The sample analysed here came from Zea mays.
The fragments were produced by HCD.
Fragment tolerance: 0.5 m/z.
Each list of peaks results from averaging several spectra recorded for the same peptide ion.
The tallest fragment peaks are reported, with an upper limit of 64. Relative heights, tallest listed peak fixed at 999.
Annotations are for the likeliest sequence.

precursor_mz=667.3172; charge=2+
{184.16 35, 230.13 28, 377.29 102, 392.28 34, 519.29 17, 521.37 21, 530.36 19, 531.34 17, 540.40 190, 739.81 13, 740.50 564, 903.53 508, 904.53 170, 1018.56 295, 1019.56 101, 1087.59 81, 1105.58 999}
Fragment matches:
377.29,y3 +TTR
540.40,y4 +Y
740.50,y6 +LS
903.53,y7 +Y
1018.56,y8 +D
1105.58,y9 +S
1087.59,y9-H2O
904.53,y7 isotope
1019.56,y8 isotope
Leading candidate: DISDYLSYTTR
Assignment confidence: 99%
Monoisotopic mass: 1332.6198 Da
Explained intensity: 94%
Cleavages seen: 6 of 10
Residues the ladder does not order: D1-I2, L6-S7, T9-R11